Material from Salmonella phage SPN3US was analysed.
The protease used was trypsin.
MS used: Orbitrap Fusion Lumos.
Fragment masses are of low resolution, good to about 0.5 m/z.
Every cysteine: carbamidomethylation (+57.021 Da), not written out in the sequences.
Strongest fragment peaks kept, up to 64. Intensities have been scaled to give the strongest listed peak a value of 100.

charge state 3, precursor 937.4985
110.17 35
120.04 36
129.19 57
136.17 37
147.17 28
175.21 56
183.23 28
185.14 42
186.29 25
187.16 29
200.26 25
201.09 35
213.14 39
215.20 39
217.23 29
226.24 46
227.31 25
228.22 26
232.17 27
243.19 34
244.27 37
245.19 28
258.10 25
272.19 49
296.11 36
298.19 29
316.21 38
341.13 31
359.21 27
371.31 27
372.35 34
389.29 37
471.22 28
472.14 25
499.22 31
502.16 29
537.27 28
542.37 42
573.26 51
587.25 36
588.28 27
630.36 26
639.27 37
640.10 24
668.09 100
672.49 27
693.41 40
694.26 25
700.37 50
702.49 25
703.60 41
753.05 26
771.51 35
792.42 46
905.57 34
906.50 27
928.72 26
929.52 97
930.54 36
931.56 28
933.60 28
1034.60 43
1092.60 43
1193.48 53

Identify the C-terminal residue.
Arginine (R).

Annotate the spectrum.
m/z 175.21: y1
m/z 232.17: y2
m/z 587.25: y5
m/z 700.37: y6
m/z 771.51: y7
m/z 929.52: y9
m/z 1092.60: y10
m/z 215.20: b2
m/z 537.27: b5
m/z 693.41: b7
m/z 792.42: b8
m/z 905.57: b9
m/z 1034.60: b10
m/z 639.27: b12^2
m/z 753.05: b14^2
m/z 187.16: a2
m/z 703.60: y13^2 or b13^2
m/z 110.17: H immonium
m/z 136.17: Y immonium
m/z 930.54: y9+i

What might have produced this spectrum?
TLNAHGVVLENEQVITYGTAIQNIGR (confidence 99%)

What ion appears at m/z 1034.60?
The ion b10 gives the peak at m/z 1034.60; it corresponds to the first 10 residues (TLNAHGVVLE), charge 1+.

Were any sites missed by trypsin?
Zero.

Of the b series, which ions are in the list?
b2, b5, b7, b8, b9, b10, b12 and b14.

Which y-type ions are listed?
y1, y2, y5, y6, y7, y9 and y10.